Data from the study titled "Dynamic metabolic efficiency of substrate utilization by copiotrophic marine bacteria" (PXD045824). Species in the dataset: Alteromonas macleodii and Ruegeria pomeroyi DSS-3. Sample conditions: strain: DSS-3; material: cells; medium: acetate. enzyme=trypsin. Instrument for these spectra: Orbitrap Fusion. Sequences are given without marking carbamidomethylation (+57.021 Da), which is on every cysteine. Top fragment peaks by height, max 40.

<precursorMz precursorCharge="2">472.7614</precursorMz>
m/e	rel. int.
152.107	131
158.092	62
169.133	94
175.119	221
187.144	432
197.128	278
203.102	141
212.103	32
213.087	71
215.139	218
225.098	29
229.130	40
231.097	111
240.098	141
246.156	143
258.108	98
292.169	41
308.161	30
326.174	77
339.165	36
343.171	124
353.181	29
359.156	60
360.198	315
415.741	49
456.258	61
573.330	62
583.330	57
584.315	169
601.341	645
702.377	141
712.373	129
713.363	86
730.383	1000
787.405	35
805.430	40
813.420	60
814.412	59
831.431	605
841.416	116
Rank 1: LTEQLNAR (99%)
Modifications: none; Chemical formula: C39H69N13O14; Calculated monoisotopic mass: 943.5087 Da; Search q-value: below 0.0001; Source protein: Cell division coordinator CpoB (cpoB, Q5LNU6); Protein's organism: Ruegeria pomeroyi; Precursor neutral mass: 943.508 Da; Residues whose order the peaks leave open: Q4-L5
Marked peaks: y6 730.383, y5 601.341, y7 831.431, a2 187.144, y3 360.198, b2-H2O 197.128, y1 175.119, b2 215.139, y5-NH3 584.315, y2 246.156, int TE-CO 203.102, int EQ-H2O 240.098, y6-H2O 712.373, y3-NH3 343.171, int TE 231.097, int EQ 258.108, y6-NH3 713.363, b3-H2O 326.174, int TE-H2O 213.087, y1-NH3 158.092, y4-NH3 456.258, y7-H2O 813.420, int TEQ 359.156, y7-NH3 814.412, y2-NH3 229.130